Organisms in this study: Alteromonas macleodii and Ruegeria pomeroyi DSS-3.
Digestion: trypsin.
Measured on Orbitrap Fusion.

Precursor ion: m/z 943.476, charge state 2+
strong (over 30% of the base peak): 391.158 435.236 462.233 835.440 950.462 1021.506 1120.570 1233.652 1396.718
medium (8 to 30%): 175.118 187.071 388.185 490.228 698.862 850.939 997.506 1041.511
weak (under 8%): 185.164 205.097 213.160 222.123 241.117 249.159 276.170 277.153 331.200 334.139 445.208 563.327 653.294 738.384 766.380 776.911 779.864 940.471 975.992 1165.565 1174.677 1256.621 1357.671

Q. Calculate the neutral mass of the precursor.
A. Neutral mass = 2 × (m/z − 1.00728) = 1884.937 Da.

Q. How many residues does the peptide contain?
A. Length: 17 residues.

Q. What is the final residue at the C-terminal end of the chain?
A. The residue is arginine (R).

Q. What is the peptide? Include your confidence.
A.
1. GEFGVYLVADGTNKPYR - 0.99

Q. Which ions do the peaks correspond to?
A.
y(1)+	175.118
y(3)+	435.236
y(4)+	563.327
y(7)+	835.440
y(8)+	950.462
y(9)+	1021.506
y(10)+	1120.570
y(11)+	1233.652
y(12)+	1396.718
y(12)++	698.862
y(14)++	776.911
b(2)+	187.071
b(3)+	334.139
b(4)+	391.158
b(5)+	490.228
b(6)+	653.294
b(7)+	766.380
a(5)+	462.233
a(7)+	738.384
internal LV-CO	185.164
internal FG	205.097
internal LV	213.160
internal YL-CO	249.159
internal YL	277.153

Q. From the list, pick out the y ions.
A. y1, y3, y4, y7, y8, y9, y10, y11, y12 and y14.